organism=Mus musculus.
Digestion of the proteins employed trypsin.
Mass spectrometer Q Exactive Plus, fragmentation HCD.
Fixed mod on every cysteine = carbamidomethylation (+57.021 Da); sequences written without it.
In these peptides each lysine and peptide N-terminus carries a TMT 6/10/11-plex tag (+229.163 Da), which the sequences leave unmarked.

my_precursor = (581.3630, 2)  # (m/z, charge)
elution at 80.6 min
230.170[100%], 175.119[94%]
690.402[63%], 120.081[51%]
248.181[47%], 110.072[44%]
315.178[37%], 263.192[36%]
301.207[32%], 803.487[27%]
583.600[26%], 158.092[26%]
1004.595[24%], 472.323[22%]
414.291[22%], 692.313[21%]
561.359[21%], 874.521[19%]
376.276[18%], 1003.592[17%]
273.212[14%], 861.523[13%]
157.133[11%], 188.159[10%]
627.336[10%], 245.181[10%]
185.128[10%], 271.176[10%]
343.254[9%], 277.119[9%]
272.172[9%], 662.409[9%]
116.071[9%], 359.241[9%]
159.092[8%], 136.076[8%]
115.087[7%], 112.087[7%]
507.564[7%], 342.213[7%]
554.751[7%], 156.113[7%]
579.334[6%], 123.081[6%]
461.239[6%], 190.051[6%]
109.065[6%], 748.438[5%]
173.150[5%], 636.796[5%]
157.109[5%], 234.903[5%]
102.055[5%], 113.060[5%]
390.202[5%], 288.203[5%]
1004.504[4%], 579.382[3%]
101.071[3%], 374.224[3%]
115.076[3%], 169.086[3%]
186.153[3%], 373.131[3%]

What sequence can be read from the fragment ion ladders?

The precursor at m/z 581.3630, charge 2+, has a neutral mass of 1160.711 Da.

Here is the y series, read from the C-terminus and starting from water plus a proton (19.018):
y1 175.119: +156.101 = R
y2 288.203: +113.084 = L/I
y3 359.241: +71.038 = A
y4 472.323: +113.082 = L/I
y6 748.438: +276.115 = maybe E + F; order not shown
y7 861.523: +113.085 = L/I
Subtracting the last y ion from MH+: 300.20 = A with the terminal +229.16

b series, read from the N-terminus, starting from a proton (1.007):
b1 301.207: +300.200 = A with the terminal +229.16
b2 414.291: +113.084 = L/I
b3 561.359: +147.068 = F
b4 690.402: +129.043 = E
b5 803.487: +113.085 = L/I
b6 874.521: +71.034 = A
Beyond the last b ion, up to the whole peptide (MH+, less water): 269.19 = maybe L/I + R; order not shown

The matching sequence is ALFEIALR, which has a calculated mass of 1160.712 Da. The ladders do not distinguish L from I.

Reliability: 99%
Ions assigned:
m/z 102.06: imm. E
m/z 112.09: imm. R-NH3
m/z 120.08: imm. F
m/z 157.11: y1-H2O
m/z 157.13: internal-IA-CO
m/z 158.09: y1-NH3
m/z 175.12: y1
m/z 185.13: internal-IA
m/z 230.17: intact tag
m/z 271.18: y2-NH3
m/z 273.21: a1
m/z 277.12: internal-FE
m/z 288.20: y2
m/z 301.21: b1
m/z 342.21: y3-NH3
m/z 359.24: y3
m/z 390.20: internal-LFE
m/z 414.29: b2
m/z 461.24: internal-FEIA
m/z 472.32: y4
m/z 561.36: b3
m/z 662.41: a4
m/z 690.40: b4
m/z 748.44: y6
m/z 803.49: b5
m/z 861.52: y7
m/z 874.52: b6